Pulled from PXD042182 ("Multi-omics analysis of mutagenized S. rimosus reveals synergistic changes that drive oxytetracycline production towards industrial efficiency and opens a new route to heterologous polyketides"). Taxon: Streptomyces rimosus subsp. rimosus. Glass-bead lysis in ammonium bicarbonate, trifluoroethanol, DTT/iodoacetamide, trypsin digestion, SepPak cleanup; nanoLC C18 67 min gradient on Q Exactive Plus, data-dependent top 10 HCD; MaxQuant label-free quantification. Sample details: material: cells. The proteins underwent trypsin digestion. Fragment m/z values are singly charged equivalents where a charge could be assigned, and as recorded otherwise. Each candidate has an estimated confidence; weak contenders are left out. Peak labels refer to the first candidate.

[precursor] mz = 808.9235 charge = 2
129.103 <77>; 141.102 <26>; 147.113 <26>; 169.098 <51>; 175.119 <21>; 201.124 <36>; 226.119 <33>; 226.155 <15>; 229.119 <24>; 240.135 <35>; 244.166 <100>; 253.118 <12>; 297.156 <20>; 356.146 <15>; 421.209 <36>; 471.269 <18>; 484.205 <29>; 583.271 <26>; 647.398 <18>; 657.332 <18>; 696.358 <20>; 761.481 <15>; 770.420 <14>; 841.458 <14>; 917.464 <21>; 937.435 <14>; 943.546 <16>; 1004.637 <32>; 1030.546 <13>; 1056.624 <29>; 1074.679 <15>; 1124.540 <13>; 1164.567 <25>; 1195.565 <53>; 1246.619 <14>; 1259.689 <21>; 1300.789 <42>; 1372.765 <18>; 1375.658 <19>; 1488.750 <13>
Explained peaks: 147.113 -> y_1, 917.464 -> y_9, 1030.546 -> y_10, 1246.619 -> y_12, 1375.658 -> y_13, 1488.750 -> y_14, 129.103 -> y_1-H2O, 201.124 -> y_2-NH3
Candidate peptides: {"KLETDLAELEAEGAK": "high"}
Modifications: none | Monoisotopic mass: 1615.8305 Da | Intensity explained: 21% | Bonds covered: 6 of 14 | Protein's organism: Streptomyces rimosus | Precursor neutral mass: 1615.832 Da